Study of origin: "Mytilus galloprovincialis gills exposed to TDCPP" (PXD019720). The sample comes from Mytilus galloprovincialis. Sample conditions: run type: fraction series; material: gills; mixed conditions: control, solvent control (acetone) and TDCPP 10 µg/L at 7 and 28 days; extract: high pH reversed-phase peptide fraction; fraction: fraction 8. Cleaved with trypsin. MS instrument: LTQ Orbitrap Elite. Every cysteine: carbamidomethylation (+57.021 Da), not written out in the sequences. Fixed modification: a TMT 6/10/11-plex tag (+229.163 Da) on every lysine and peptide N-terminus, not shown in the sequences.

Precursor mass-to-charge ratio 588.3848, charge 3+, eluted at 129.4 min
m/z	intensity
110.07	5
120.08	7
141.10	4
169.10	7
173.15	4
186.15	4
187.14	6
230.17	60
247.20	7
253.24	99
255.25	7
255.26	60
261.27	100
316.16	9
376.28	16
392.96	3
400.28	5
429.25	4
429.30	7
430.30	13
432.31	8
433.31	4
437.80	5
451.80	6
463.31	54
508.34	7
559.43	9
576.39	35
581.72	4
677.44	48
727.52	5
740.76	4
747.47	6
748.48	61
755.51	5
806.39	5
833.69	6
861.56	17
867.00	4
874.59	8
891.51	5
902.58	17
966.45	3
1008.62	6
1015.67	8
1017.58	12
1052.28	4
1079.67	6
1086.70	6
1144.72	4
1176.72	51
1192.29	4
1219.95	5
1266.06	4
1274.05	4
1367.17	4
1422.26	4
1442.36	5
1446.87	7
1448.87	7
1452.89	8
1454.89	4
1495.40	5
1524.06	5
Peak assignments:
376.28,y1
463.31,y2
576.39,y3
677.44,y4
748.48,y5
861.56,y6
1008.62,y7
1079.67,y8
1176.72,y9
755.51,b3
902.58,b4
451.80,b4^2
1015.67,b5
508.34,b5^2
1086.70,b6
559.43,a1
727.52,a3
874.59,a4
316.16,int(PAF)
429.25,int(PAFL)
120.08,F immonium
230.17,intact tag
Likeliest peptide: KPAFLATLSK
Confidence: high
Other contenders: none found
Molecular formula: C75[13C]12H146N15[15N]3O19; Precursor error: +0.0 ppm; Share of listed intensity explained: 49%; Backbone bonds with an ion: 9 of 9; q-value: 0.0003; Precursor neutral mass: 1762.133 Da; Order taken from the database: none